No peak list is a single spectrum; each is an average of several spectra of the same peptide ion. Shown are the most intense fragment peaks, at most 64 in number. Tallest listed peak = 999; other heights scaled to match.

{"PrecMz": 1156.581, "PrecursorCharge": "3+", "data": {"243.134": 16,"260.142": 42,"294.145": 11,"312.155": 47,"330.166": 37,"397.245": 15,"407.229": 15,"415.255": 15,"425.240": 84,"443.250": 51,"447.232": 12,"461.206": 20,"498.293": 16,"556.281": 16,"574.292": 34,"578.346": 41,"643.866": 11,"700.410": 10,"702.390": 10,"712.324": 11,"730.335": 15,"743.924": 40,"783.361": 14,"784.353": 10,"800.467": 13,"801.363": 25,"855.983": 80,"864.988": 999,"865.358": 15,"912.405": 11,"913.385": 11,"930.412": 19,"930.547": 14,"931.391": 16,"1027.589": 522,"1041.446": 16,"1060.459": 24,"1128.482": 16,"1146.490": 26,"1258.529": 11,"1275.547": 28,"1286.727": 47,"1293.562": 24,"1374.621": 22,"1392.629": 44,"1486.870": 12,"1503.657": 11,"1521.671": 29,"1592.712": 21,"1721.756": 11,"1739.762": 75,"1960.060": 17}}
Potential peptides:
  AVTLYLGAVAATVREGRSQDLASQAEESFVEAE, probability 60%
Assigned peaks: 700.410 = b7-H2O | 855.983 = b17-H2O 2+ | 864.988 = b17 2+ | 1041.446 = y19 2+ | 1392.629 = y13-NH3 | 1721.756 = y16-H2O | 1739.762 = y16

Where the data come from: Species: Escherichia coli. Peptide fragmentation: HCD.